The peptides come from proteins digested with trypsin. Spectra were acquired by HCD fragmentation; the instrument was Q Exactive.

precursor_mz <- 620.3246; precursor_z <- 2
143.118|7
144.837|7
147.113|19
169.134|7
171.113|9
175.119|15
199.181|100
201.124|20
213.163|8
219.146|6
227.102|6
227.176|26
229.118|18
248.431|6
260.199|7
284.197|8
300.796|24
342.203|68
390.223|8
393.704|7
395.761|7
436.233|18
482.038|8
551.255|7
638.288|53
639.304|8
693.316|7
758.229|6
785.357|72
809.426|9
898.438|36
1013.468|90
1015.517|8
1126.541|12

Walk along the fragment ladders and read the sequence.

In neutral form, the 2+ precursor at m/z 620.3246 has a mass of 1238.635 Da.

y ions read from the C-terminal end; the starting point is water plus a proton (19.018):
y1 175.119: +156.101 = R
y3 436.233: +261.114 = perhaps F + N (order unknown)
y4 551.255: +115.022 = D
y5 638.288: +87.033 = S
y6 785.357: +147.069 = F
y7 898.438: +113.081 = L/I
y8 1013.468: +115.030 = D
y9 1126.541: +113.073 = L/I
Last y -> MH+ (whole peptide): 113.10 = L/I

Here is the b series, read from the N-terminus and starting from a proton (1.007):
b2 227.176: +226.169 = a gap consistent with L/I + L/I
b3 342.203: +115.027 = D

These singly charged ions give only part of the sequence: LLDLFSD<gap 261.114>R. Mass does not tell L from I, so L stands for either.

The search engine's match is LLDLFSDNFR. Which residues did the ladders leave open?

- NF: calculated 261.111, observed 261.114
The whole peptide comes to 1238.630 Da, against 1238.635 measured.

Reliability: 99%
Explained peaks:
* 175.119 = y1
* 199.181 = a2
* 201.124 = internal-LD-CO
* 227.176 = b2
* 229.118 = internal-LD
* 342.203 = b3
* 436.233 = y3
* 551.255 = y4
* 638.288 = y5
* 785.357 = y6
* 898.438 = y7
* 1013.468 = y8
* 1126.541 = y9